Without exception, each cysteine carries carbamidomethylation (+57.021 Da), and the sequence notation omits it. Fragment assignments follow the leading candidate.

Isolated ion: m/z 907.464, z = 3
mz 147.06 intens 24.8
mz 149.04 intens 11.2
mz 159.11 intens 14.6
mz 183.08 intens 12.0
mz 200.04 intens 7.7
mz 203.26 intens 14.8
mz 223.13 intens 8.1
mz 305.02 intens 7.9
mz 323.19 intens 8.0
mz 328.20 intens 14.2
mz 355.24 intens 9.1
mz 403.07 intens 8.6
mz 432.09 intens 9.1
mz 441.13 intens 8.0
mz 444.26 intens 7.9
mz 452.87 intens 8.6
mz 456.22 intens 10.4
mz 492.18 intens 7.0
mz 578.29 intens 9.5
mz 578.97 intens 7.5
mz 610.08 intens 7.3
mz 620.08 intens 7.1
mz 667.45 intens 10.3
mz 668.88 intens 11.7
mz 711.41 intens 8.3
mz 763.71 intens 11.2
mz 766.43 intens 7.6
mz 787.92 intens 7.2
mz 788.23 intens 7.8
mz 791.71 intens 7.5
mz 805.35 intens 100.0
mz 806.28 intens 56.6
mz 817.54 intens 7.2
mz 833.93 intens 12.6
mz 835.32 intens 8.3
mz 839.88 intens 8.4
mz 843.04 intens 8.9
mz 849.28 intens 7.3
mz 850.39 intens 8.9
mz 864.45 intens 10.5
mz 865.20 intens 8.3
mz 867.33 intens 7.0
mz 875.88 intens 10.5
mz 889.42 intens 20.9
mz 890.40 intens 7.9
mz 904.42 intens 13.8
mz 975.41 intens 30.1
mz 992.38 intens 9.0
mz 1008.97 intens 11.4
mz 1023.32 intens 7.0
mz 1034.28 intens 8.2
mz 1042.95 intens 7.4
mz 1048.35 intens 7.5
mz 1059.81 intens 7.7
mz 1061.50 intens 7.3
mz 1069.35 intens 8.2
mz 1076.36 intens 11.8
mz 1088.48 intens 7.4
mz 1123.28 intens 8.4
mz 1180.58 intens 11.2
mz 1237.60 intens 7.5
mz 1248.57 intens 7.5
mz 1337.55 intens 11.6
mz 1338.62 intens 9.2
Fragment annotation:
805.35,y7
806.28,y7 isotope
975.41,y9
159.11,imm. W
328.20,b3
904.42,y8
183.08,b2-NH3
1076.36,y19^2+
1337.55,y12
1180.58,b11-NH3
875.88,y15^2+
864.45,b15-H2O^2+
1338.62,y12 isotope
452.87,y8^2+
403.07,y7^2+
441.13,b4
305.02,y2-NH3
200.04,b2
867.33,b8-NH3
Peptide call: AQQLQDISSLLWTNM[+15.9949]AVPSVAEFR (90%)
Calculated mass: 2719.3640 Da
Share of listed intensity explained: 46%
Bonds covered: 9 of 23
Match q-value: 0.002
From protein: Midasin (Mdn1, A2ANY6)
Protein positions: 3097-3120
Observed mass: 2719.370 Da
Order not fixed by the main ion series: A1-Q2, D6-S9, L10-W12, T13-M15, P18-R24

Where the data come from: Source organism: Mus musculus. The enzyme used for digestion was trypsin. Run on Orbitrap Fusion Lumos, fragmented with HCD. Low-resolution MS/MS; allow 0.5 m/z on fragment masses.